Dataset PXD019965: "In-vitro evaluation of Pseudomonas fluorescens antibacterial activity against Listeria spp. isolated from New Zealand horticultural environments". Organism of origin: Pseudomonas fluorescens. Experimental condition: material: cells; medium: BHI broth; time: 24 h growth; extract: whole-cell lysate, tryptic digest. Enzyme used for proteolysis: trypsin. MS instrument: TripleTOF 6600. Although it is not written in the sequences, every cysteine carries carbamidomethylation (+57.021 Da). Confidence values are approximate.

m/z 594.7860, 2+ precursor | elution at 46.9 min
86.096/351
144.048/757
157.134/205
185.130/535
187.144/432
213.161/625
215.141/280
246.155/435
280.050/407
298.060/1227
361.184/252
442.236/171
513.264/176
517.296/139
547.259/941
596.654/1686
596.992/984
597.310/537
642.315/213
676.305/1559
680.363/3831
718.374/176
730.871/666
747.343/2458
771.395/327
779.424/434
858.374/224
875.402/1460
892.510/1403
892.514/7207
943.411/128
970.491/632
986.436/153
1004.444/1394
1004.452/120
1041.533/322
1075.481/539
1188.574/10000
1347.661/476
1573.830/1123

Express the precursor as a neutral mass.
By the relation M = (m/z − 1.00728) × 2, M is 1187.557 Da.

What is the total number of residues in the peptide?
Its length is 10 residues.

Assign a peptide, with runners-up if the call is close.
1. LAEQAEWDAR - 99%

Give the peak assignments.
y6 at 747.343, y5 at 676.305, y7 at 875.402, y8 at 1004.444, y4 at 547.259, y9 at 1075.481, b2 at 185.130, y2 at 246.155, L/I immonium at 86.096, y3 at 361.184, y7-NH3 at 858.374, b6 at 642.315, a2 at 157.134, b5 at 513.264, b4 at 442.236, y8-H2O at 986.436, b8 at 943.411